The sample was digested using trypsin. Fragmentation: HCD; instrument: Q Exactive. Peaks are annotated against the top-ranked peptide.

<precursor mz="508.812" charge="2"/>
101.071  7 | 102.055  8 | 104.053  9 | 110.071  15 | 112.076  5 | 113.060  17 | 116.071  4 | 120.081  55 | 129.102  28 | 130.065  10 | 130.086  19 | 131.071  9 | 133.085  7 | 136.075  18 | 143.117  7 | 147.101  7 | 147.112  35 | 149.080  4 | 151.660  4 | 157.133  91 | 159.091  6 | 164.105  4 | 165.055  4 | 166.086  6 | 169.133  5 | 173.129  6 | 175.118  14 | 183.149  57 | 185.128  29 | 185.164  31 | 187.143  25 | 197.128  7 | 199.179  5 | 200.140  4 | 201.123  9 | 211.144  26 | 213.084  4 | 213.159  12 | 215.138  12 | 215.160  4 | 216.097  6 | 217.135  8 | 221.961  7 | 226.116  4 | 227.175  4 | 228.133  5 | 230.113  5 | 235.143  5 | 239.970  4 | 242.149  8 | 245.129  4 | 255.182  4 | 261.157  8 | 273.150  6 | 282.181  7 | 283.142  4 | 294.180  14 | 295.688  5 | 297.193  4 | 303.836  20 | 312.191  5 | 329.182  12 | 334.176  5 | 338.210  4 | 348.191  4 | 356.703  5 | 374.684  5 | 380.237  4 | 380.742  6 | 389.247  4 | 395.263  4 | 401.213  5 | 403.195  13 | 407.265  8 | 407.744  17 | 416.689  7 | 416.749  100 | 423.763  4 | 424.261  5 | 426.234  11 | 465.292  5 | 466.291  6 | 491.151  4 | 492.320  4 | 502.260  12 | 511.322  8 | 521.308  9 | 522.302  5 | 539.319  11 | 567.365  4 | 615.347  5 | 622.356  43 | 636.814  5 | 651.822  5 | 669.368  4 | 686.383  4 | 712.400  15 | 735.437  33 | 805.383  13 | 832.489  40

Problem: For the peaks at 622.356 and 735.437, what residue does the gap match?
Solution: Gap of 113.081 observed, consistent with residue mass 113.084 for leucine or isoleucine (L/I).

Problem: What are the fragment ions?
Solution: 416.749 (y7 2+), 157.133 (a2), 183.149 (internal-LP-CO), 120.081 (imm F), 622.356 (y5), 832.489 (y7), 147.112 (y1), 735.437 (y6), 185.128 (b2), 129.102 (y1-H2O), 211.144 (internal-LP), 187.143 (internal-LT-CO), 130.086 (y1-NH3), 407.744 (y7-H2O 2+), 294.180 (y2), 329.182 (internal-LTN), 215.138 (internal-LT), 539.319 (internal-PLTNL), 426.234 (internal-PLTN), 521.308 (y4), 407.265 (y3), 261.157 (y4 2+), 197.128 (internal-LT-H2O), 282.181 (b3), 216.097 (internal-TN), 312.191 (internal-PLT), 228.133 (internal-NL), 200.140 (internal-NL-CO), 686.383 (internal-PLTNLF), 395.263 (b4)

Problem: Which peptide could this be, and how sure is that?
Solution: ALPLTNLFK
ID confidence: 0.99

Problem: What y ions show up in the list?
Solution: y1, y2, y3, y4, y5, y6 and y7.

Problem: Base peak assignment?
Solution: That's y7 2+ at m/z 416.749, in other words the last 7 residues (PLTNLFK), charge 2+.